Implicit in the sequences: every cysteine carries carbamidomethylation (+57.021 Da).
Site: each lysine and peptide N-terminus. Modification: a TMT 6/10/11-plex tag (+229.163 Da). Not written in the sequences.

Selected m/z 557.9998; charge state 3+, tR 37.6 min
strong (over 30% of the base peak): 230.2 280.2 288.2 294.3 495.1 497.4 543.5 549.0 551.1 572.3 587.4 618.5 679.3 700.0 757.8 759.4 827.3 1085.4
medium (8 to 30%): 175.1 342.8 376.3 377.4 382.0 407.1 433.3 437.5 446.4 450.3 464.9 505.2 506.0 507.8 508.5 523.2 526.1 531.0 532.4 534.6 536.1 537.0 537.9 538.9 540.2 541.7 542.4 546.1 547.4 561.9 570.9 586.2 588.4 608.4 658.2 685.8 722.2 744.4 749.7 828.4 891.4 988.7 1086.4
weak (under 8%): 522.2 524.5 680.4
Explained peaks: 175.1 y1 +R, 679.3 y5, 891.4 y7 +PD, 446.4 y7(2+), 988.7 y8 +P, 495.1 y8(2+), 1085.4 y9 +P, 543.5 y9(2+), 587.4 b1 +K, 294.3 b1(2+), 342.8 b2(2+) +P, 497.4 b5(2+) +PPD, 561.9 b6(2+) +E, 618.5 b7(2+) +I, 700.0 b8(2+) +Y, 749.7 b9(2+) +V, 588.4 b1 M+1, 680.4 y5 M+1, 1086.4 y9 M+1
Shortlist:
1) KPPPDEIYVR (prob. 0.99)
Molecular formula: C72[13C]8H128N16[15N]2O20
Calculated monoisotopic mass: 1670.9761 Da
Bonds covered: 8 of 9
Protein: Glutathione S-transferase A4 (GSTA4, O15217)
Organism: Homo sapiens
Precursor neutral mass: 1670.978 Da
Order taken from the database: P4-D5

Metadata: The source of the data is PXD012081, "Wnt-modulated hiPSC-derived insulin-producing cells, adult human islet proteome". Sample species: Homo sapiens. Recorded for this sample: run type: fraction series; material: hiPSC-derived pancreatic endocrine cells and adult pancreatic islets (mixed in TMT pool); extract: basic pH reversed-phase peptide fraction. Digestion of the proteins employed trypsin. Fragment spectra were generated by CID and measured on Orbitrap Fusion. Fragments were measured at unit resolution, so match them within 0.5 m/z.